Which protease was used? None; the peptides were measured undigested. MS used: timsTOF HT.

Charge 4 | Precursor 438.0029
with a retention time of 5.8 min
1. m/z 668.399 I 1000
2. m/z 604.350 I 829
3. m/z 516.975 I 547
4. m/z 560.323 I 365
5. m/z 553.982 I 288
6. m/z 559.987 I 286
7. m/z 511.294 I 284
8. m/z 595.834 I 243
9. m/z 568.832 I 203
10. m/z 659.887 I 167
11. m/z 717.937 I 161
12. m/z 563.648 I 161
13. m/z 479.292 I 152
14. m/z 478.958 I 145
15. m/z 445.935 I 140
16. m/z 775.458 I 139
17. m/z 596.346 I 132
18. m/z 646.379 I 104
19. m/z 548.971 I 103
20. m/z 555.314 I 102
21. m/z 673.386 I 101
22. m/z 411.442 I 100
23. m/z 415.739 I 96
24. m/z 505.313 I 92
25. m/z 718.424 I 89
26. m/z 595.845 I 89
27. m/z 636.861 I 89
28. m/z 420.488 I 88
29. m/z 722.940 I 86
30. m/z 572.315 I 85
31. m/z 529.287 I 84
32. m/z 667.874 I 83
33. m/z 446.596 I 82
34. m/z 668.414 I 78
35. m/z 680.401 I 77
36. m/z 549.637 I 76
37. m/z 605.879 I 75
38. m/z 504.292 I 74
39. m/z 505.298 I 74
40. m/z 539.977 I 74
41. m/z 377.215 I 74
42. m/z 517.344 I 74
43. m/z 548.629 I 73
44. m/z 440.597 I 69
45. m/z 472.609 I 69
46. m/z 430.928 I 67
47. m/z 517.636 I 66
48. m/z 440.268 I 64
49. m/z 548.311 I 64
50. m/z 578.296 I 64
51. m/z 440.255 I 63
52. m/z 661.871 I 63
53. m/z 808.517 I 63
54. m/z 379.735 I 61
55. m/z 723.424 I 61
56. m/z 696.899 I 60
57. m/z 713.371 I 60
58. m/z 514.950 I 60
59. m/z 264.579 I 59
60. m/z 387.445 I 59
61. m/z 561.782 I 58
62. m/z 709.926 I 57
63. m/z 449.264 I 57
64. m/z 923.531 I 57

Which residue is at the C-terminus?
R = arginine.

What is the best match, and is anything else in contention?
AENVKAGRDKYKTLR
Confidence: 99%

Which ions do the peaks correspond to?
{"y11^3": 445.935, "y12^3": 478.958, "y12^3 13C": 479.292, "y13^3": 516.975, "y4": 517.344, "y14^3": 559.987, "y9-NH3^2": 560.323, "y9^2": 568.832, "y10-NH3^2": 595.834, "y10^2": 604.350, "y11-NH3^2": 659.887, "y11^2": 668.399, "y5": 680.401, "y12^2": 717.937, "y6": 808.517, "y7": 923.531}